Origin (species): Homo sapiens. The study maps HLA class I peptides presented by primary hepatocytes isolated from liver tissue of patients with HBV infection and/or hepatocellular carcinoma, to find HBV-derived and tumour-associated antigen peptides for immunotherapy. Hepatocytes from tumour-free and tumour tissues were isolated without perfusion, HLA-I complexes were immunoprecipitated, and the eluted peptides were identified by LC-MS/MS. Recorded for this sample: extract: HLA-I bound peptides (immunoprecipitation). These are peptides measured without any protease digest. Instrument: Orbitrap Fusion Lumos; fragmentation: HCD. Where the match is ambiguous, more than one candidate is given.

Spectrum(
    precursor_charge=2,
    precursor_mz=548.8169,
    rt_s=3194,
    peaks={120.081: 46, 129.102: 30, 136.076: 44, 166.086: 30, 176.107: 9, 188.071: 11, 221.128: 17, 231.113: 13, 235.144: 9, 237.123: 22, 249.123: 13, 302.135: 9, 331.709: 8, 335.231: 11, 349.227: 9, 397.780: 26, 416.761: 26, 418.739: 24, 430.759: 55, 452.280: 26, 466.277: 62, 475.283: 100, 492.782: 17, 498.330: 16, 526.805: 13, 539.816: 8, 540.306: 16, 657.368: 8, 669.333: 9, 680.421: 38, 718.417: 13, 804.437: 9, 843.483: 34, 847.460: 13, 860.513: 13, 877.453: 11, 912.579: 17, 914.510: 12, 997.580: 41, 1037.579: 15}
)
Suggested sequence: RRVLTAYAF
Estimated confidence: fairly confident
Mods: none; Formula: C51H81N15O12; Calculated mass: 1095.6189 Da; Precursor error: +0.3 ppm; Bond coverage: 3 of 8; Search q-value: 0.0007
Ion assignments: 166.09 = y1 +F; 237.12 = y2 +A; 349.23 = b6(2+); 860.51 = b7 +Y; 430.76 = b7(2+); 466.28 = b8(2+) +A; 680.42 = b6-NH3; 843.48 = b7-NH3; 539.82 = prec-H2O(2+); 540.31 = prec-NH3(2+); 120.08 = immonium F; 136.08 = immonium Y